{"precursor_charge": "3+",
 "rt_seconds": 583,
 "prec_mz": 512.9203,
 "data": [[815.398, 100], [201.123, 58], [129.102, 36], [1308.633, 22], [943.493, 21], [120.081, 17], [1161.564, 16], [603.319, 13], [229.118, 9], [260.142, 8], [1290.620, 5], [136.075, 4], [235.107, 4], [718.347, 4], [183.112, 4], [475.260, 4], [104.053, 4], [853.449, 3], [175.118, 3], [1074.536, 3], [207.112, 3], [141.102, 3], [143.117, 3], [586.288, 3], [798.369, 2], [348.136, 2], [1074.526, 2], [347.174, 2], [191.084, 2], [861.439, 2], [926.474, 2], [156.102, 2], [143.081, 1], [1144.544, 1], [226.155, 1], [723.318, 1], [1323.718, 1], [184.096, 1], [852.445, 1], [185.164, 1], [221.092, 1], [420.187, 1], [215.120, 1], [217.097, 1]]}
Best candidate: DLFSMKPDQSNVR
ID confidence: 99%
Modifications: none | Elemental formula: C65H105N19O22S | Error: -0.8 ppm | Matched intensity: 81% | Cleavages seen: 9 of 12 | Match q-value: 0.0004 | Precursor neutral mass: 1535.739 Da | Residues whose order the peaks leave open: D1-L2, S10-V12
Annotation: 104.05 -> imm(M), 120.08 -> imm(F), 175.12 -> y1, 201.12 -> a2, 207.11 -> internal-FS-CO, 217.10 -> internal-FS-H2O, 226.16 -> internal-KP, 229.12 -> b2, 235.11 -> internal-FS, 260.14 -> internal-MK, 347.17 -> internal-SMK, 475.26 -> y4, 586.29 -> y5-NH3, 603.32 -> y5, 718.35 -> y6, 798.37 -> y7-NH3, 815.40 -> y7, 926.47 -> y8-NH3, 943.49 -> y8, 1074.54 -> y9, 1144.54 -> y10-NH3, 1161.56 -> y10, 1290.62 -> y11-H2O, 1308.63 -> y11

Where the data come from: enzyme=trypsin. Instrument: Orbitrap Fusion Lumos.